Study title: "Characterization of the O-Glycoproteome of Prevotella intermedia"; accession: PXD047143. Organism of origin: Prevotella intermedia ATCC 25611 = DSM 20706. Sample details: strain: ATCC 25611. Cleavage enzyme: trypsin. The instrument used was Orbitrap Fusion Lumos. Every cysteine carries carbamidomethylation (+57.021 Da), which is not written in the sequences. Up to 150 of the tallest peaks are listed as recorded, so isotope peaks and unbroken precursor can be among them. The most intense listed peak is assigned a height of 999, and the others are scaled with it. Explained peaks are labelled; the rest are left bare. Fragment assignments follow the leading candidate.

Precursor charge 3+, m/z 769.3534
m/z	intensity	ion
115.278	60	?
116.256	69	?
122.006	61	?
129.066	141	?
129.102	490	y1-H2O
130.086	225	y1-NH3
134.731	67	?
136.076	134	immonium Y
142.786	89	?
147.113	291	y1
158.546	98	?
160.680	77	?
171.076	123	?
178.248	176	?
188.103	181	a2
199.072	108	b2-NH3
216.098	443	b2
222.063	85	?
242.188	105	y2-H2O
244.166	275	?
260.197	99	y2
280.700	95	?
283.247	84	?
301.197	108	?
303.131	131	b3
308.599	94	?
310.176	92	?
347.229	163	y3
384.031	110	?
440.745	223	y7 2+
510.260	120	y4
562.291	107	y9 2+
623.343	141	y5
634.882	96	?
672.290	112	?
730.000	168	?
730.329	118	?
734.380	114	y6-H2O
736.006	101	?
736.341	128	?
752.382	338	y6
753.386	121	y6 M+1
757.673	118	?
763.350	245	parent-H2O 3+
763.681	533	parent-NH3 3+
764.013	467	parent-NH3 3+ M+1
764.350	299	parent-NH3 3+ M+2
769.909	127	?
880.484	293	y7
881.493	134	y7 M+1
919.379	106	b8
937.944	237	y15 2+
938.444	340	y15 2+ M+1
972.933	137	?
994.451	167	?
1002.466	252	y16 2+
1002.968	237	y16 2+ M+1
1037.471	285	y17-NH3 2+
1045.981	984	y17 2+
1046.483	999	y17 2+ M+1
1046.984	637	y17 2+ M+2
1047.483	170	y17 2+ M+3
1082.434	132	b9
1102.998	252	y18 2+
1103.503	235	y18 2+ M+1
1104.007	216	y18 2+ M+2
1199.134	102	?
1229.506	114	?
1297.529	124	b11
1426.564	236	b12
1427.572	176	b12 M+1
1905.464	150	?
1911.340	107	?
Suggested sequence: TNSESDREYTNEKELM[Dioxidation]SLK
Reliability: good, 90%
Also possible: none close
Molecular formula: C93H152N26O40S; Precursor error: +0.2 ppm; Intensity explained: 75%; Bond coverage: 15 of 18; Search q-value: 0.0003; Measured neutral mass: 2305.038 Da